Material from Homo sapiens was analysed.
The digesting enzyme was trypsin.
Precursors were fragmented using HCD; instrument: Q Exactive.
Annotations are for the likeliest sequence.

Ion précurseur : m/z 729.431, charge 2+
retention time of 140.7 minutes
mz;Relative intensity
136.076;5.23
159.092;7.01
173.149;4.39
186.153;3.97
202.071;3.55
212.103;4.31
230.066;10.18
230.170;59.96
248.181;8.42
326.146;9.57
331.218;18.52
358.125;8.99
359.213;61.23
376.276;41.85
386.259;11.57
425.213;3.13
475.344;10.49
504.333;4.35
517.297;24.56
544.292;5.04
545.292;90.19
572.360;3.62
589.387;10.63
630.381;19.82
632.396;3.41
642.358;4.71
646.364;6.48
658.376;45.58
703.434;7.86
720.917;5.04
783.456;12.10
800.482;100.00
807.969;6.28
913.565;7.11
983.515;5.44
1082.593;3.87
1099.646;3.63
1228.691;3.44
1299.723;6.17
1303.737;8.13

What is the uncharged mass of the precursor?
The neutral mass is 1456.847 Da, from (m/z − 1.00728) × 2.

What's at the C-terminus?
It is lysine (K).

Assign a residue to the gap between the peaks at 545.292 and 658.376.
The spacing of 113.084 matches leucine or isoleucine (L/I), whose residue mass is 113.084.

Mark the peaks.
159.092: immonium W, 212.103: internal PN, 230.170: tag ion, 326.146: internal PNN, 331.218: a1, 359.213: b1, 376.276: y1, 425.213: internal PNNV, 475.344: y2, 517.297: a2, 545.292: b2, 572.360: y3-NH3, 589.387: y3, 630.381: a3, 658.376: b3, 703.434: y4, 720.917: precursor-NH3²⁺, 783.456: y5-NH3, 800.482: y5, 913.565: y6, 983.515: b6, 1082.593: b7, 1099.646: y7

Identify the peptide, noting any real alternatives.
[+229.1629]-EWIPNNVK[+229.1629], very strong